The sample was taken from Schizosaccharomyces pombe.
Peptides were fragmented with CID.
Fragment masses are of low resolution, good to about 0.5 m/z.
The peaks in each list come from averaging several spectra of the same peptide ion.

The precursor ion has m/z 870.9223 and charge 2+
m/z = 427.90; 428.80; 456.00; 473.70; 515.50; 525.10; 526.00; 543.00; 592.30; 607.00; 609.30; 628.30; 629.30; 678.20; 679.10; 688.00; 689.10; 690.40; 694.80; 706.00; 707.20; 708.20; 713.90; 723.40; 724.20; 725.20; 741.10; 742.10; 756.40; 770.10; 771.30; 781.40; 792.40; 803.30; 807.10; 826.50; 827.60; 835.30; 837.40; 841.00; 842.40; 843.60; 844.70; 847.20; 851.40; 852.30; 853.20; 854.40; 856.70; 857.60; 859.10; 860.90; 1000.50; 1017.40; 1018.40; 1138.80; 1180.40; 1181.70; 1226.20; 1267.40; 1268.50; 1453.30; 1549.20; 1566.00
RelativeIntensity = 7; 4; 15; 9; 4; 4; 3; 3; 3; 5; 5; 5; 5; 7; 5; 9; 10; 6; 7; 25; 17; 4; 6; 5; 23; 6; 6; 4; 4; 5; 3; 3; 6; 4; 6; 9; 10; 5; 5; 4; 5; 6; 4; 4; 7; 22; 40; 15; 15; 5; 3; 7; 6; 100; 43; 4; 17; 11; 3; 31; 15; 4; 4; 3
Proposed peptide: EMNVSYPQNYNLLR (99%)
Mods: none | Molecular formula: C76H117N21O24S | Order not shown by the fragments: E1-V4, P7-Q8, Y10-R14
Explained peaks: b4-H2O at 456.00 | b5-H2O at 543.00 | y5 at 678.20 | b6-H2O at 706.00 | b6 at 724.20 | b6 iso1 at 725.20 | y6 at 792.40 | b7-H2O at 803.30 | y8 at 1017.40 | y8 iso1 at 1018.40 | y9 at 1180.40 | y10 at 1267.40 | y10 iso1 at 1268.50